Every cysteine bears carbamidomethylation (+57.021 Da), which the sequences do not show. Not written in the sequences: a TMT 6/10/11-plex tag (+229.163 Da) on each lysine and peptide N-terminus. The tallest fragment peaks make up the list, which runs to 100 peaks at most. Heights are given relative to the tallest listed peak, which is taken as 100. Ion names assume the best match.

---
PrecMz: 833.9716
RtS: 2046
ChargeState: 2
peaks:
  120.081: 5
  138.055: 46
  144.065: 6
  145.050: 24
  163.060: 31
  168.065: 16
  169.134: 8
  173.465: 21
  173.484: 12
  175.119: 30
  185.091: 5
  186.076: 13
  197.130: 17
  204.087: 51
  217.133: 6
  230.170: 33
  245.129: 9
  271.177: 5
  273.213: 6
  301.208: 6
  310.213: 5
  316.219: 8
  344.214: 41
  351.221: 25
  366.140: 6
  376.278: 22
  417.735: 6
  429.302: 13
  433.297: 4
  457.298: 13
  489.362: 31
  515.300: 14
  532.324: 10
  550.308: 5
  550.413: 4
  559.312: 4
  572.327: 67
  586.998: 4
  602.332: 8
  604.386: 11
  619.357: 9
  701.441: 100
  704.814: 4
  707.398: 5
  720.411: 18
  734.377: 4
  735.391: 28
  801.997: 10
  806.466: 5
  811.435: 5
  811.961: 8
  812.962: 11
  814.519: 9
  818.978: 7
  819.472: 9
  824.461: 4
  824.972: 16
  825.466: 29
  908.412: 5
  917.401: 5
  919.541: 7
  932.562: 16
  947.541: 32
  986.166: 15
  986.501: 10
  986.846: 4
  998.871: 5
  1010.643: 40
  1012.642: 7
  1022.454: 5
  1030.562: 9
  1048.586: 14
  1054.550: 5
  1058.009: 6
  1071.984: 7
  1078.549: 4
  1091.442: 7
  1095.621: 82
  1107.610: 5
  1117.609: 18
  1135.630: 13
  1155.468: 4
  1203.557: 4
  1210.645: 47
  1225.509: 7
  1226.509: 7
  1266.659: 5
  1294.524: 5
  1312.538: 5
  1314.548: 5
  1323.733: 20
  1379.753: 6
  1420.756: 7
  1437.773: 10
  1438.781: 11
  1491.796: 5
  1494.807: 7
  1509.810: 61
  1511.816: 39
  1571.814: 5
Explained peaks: 175.119 = y1+ +R; 532.324 = y4+ +PFL; 619.357 = y5+ +S; 720.411 = y6+ +T; 932.562 = y8+ +VL; 1095.621 = y9+ +Y; 1210.645 = y10+ +D; 1323.733 = y11+ +I; 344.214 = b1+ +N; 457.298 = b2+ +I; 572.327 = b3+ +D; 735.391 = b4+ +Y; 947.541 = b6+ +VL; 1048.586 = b7+ +T; 1135.630 = b8+ +S; 1379.753 = b10+ +PF; 271.177 = y2-NH3+; 515.300 = y4-NH3+; 602.332 = y5-NH3+; 1117.609 = b8-H2O+; 316.219 = a1+; 429.302 = a2+; 707.398 = a4+; 919.541 = a6+; 824.972 = parent-H2O++; 825.466 = parent-NH3++; 120.081 = imm. F; 230.170 = intact tag
Top hit: NIDYVLTSPFLR (prob. 99%)
Modified residues: only the fixed ones; Elemental formula: C75[13C]4H124N17[15N]O21; Share of listed intensity explained: 40%; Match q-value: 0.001; Protein match: Phosphoglycerate mutase-like protein (CHLRE_03g165900v5, A0A2K3DWR3); Species: Chlamydomonas reinhardtii; Order not shown by the fragments: V5-L6, P9-F10

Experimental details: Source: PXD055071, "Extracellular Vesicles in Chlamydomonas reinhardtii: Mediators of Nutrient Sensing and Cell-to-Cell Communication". Organism of origin: Chlamydomonas reinhardtii. The sample: material: extracellular vesicles from culture medium. Protein cleavage by trypsin. Tandem mass spectra were obtained on Orbitrap Fusion by means of HCD fragmentation.